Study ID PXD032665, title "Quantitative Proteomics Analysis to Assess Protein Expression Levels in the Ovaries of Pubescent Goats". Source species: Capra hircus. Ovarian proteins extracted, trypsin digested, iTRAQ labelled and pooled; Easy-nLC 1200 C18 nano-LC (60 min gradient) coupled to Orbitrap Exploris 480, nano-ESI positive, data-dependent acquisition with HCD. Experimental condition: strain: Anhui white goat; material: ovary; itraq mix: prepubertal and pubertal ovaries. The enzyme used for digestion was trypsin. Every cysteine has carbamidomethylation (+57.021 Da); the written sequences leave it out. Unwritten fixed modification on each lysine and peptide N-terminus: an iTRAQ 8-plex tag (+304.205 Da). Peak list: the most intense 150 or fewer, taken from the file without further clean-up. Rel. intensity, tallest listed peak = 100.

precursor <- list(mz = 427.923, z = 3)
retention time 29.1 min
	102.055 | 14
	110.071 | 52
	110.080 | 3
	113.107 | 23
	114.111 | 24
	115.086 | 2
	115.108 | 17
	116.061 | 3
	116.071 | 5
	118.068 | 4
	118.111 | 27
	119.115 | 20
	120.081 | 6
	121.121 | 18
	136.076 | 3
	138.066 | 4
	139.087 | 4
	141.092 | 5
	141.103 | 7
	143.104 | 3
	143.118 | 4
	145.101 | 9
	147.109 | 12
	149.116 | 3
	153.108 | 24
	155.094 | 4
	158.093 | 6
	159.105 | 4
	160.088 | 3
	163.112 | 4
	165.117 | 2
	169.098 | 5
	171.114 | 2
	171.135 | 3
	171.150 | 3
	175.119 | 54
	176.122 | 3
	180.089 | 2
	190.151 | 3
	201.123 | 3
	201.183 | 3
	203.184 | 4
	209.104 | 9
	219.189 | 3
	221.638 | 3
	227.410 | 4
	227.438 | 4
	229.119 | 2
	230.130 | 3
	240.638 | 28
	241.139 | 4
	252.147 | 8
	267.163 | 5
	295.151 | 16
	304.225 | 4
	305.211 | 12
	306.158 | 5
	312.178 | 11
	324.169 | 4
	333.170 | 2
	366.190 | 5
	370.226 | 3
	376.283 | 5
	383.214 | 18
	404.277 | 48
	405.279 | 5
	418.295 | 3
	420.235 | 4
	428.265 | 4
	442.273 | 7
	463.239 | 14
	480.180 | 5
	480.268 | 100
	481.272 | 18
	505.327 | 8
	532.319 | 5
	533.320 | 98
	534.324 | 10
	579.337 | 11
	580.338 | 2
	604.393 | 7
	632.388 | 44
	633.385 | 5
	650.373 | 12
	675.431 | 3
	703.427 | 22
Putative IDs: {"VEVAVPAHR": 0.99}
PTMs: only the fixed ones
Backbone bonds with an ion: 8 of 8
Fragment ions:
ion	m/z
y_4+	480.268
b_2+	533.320
y_1+	175.119
imm H	110.071
b_1+	404.277
b_3+	632.388
y_4++	240.638
tag reporter	118.111
tag reporter	114.111
tag reporter	113.107
b_4+	703.427
tag reporter	119.115
tag reporter	121.121
y_3+	383.214
y_4+ isotope	481.272
tag reporter	115.108
y_2-NH3+	295.151
y_4-NH3+	463.239
imm E	102.055
y_6+	650.373
whole tag	305.211
y_2+	312.178
y_5+	579.337
b_2+ isotope	534.324
internal AH	209.104
a_2+	505.327
internal PA-CO	141.103
a_3+	604.393
y_1-NH3+	158.093
a_1+	376.283
b_1+ isotope	405.279
internal PA	169.098
y_3-NH3+	366.190
internal PAH	306.158
internal VA-CO	143.118
y_4++ isotope	241.139
y_1+ isotope	176.122
internal EV-CO	201.123
a_4+	675.431
y_5+ isotope	580.338
internal EV	229.119
internal VA	171.114